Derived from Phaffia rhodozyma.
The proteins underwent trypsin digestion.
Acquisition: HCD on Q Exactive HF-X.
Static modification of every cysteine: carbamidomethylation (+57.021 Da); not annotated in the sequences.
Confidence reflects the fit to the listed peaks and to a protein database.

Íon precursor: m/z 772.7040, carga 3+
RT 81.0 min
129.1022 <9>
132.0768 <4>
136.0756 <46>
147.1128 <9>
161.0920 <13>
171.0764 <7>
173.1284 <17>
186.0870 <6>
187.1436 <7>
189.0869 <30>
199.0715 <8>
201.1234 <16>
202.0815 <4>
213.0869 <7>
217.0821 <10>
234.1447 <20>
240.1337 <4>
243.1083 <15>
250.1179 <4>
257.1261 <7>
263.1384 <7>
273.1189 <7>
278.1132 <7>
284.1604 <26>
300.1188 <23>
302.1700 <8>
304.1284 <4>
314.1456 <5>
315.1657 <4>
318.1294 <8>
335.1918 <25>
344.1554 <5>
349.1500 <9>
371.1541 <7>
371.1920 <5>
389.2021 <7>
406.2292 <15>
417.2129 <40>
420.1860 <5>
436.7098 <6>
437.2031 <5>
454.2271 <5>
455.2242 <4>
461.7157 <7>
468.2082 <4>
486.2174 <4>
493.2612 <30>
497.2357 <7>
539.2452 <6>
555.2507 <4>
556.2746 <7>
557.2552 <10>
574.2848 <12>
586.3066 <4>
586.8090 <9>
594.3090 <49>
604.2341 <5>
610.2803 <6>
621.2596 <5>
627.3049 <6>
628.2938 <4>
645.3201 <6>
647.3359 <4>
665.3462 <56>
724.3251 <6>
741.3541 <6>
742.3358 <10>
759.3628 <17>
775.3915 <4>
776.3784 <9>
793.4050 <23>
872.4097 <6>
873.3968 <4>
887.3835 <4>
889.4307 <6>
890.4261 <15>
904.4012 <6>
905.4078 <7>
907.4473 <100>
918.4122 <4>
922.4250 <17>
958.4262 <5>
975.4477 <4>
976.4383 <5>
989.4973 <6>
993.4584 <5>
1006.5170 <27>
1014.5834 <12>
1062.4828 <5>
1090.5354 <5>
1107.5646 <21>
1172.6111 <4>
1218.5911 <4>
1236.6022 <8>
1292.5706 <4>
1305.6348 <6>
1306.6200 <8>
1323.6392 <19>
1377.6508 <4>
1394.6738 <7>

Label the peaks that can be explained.
| m/z | ion |
|---|---|
| 907.4473 | y9 |
| 665.3462 | y7 |
| 594.3090 | y6 |
| 136.0756 | immonium Y |
| 189.0869 | b2 |
| 493.2612 | y5 |
| 1006.5170 | y10 |
| 284.1604 | b3-H2O |
| 335.1918 | y3 |
| 300.1188 | internal SET-H2O |
| 793.4050 | y8 |
| 1107.5646 | y11 |
| 234.1447 | y2 |
| 1323.6392 | y13 |
| 759.3628 | b8 |
| 922.4250 | b9 |
| 173.1284 | internal SI-CO |
| 201.1234 | internal SI |
| 243.1083 | internal NQ |
| 890.4261 | y9-NH3 |
| 406.2292 | y4 |
| 161.0920 | a2 |
| 574.2848 | b6 |
| 557.2552 | b6-NH3 |
| 742.3358 | b8-NH3 |
| 217.0821 | internal SE |
| 129.1022 | y1-H2O |
| 147.1128 | y1 |
| 349.1500 | internal ANY |
| 776.3784 | y8-NH3 |
| 302.1700 | b3 |
| 1306.6200 | y13-NH3 |
| 318.1294 | internal SET |
| 1236.6022 | y12 |
| 199.0715 | internal SE-H2O |
| 278.1132 | internal NY |
| 556.2746 | b6-H2O |
| 171.0764 | b2-H2O |
| 389.2021 | b4 |
| 273.1189 | internal SNA |
| 1394.6738 | y14 |
| 905.4078 | b9-NH3 |
| 257.1261 | internal NAA |
| 741.3541 | b8-H2O |
| 1305.6348 | y13-H2O |
| 645.3201 | b7 |
| 989.4973 | y10-NH3 |
| 186.0870 | internal NA |
| 889.4307 | y9-H2O |
| 627.3049 | b7-H2O |
| 993.4584 | b10 |
| 1062.4828 | b11-H2O |
| 420.1860 | internal AANY |
| 371.1920 | b4-H2O |
| 1090.5354 | y11-NH3 |
| 976.4383 | b10-NH3 |
| 454.2271 | y9²⁺ |
| 314.1456 | internal NQA |
| 344.1554 | internal SNAA |
| 1292.5706 | b13-H2O |
| 250.1179 | internal NY-CO |
| 315.1657 | internal ISN |
| 202.0815 | internal SN |
| 1377.6508 | y14-NH3 |
| 628.2938 | b7-NH3 |
| 1218.5911 | y12-H2O |
| 647.3359 | y7-H2O |
| 975.4477 | b10-H2O |
| 775.3915 | y8-H2O |
| 486.2174 | b5-NH3 |

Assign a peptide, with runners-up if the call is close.
TSISNAANYASETVNQATSATSK (confidence 99%)

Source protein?
Glucose-repressible protein Grg1 (grg1, Q9C1U6), residues 6 to 28.

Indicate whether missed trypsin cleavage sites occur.
None.

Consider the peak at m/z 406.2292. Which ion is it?
Peak m/z 406.2292 -> y4: the last 4 residues (ATSK), charge 1+.

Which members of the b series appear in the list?
b2, b3, b4, b6, b7, b8, b9 and b10.